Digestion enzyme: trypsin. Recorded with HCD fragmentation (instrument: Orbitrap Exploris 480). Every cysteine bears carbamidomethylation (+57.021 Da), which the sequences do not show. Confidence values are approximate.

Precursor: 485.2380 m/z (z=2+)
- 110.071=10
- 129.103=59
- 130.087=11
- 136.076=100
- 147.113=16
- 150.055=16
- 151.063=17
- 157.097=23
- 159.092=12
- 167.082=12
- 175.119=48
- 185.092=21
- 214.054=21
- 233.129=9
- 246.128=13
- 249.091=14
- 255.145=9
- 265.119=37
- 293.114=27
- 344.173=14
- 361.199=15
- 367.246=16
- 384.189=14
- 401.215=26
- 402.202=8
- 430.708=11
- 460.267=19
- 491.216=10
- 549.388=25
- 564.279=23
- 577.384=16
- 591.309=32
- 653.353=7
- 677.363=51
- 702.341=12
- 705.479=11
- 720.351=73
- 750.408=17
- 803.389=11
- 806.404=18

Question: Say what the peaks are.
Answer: [(136.076, "imm. Y"), (677.363, "y5"), (175.119, "y1"), (265.119, "a2"), (293.114, "b2"), (401.215, "y3"), (564.279, "y4"), (806.404, "y6"), (384.189, "y3-NH3")]

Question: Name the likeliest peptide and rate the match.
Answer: YELYPER
P(correct): 99%